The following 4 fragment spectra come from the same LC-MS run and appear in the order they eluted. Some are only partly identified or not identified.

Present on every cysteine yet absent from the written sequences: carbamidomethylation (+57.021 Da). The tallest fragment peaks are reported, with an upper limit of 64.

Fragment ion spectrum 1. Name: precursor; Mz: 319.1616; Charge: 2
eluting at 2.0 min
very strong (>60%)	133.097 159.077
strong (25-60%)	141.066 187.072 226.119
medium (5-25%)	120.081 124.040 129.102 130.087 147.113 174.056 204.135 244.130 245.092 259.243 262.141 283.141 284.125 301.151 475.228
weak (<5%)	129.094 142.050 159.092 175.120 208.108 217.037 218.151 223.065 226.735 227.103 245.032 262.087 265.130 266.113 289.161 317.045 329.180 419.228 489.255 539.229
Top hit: no peptide assigned

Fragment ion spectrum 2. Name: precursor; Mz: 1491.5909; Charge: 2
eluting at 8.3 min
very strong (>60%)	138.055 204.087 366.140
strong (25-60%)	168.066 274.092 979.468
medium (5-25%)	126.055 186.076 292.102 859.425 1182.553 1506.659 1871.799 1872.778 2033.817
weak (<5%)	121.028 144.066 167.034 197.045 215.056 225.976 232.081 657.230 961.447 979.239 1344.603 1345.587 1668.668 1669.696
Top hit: unknown

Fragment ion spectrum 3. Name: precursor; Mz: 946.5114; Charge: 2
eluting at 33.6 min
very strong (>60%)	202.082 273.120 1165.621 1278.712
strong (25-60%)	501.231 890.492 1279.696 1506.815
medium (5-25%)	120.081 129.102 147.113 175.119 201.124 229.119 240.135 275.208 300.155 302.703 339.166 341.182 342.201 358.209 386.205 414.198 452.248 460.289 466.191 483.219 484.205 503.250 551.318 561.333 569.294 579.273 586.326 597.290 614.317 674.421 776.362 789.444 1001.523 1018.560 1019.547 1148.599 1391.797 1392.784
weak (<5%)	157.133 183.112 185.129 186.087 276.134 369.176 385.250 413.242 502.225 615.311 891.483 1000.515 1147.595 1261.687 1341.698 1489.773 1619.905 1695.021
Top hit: SNALDIIFQTDLTGQKK
Reliability: 0.99
Error: +1.7 ppm
Peaks accounted for:
147.113  y1
275.208  y2
460.289  y4
561.333  y5
674.421  y6
789.444  y7
890.492  y8
1018.560  y9
1165.621  y10
1278.712  y11
1391.797  y12
1506.815  y13
1619.905  y14
202.082  b2
273.120  b3
386.205  b4
501.231  b5
614.317  b6
1489.773  b14
129.102  y1-H2O
1001.523  y9-NH3
1148.599  y10-NH3
1261.687  y11-NH3
369.176  b4-NH3
483.219  b5-H2O
484.205  b5-NH3
597.290  b6-NH3
358.209  a4
157.133  int. AL-CO
185.129  int. AL
186.087  int. NA
201.124  int. LD-CO
229.119  int. LD
276.134  int. FQ
300.155  int. ALD
342.201  int. LDI
413.242  int. ALDI
414.198  int. NALD
120.081  imm F

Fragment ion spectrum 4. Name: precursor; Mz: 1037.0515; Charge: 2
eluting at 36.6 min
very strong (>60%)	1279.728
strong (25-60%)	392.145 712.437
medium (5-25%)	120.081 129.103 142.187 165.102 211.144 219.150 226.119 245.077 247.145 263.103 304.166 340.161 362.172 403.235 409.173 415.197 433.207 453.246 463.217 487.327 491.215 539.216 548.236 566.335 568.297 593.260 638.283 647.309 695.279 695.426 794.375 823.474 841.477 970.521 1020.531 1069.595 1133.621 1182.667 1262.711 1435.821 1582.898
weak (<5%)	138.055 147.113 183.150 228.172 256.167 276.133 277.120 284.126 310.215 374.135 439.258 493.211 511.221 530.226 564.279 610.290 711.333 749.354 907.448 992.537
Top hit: not identified

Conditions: Material from Homo sapiens was analysed. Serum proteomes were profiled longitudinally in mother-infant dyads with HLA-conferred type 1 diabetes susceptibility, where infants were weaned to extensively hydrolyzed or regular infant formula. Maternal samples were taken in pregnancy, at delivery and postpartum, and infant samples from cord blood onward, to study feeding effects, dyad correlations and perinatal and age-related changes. Experimental condition: material: serum; clinical group: HLA-conferred type 1 diabetes risk. Digestion of the proteins employed trypsin. These are HCD spectra acquired on Q Exactive HF.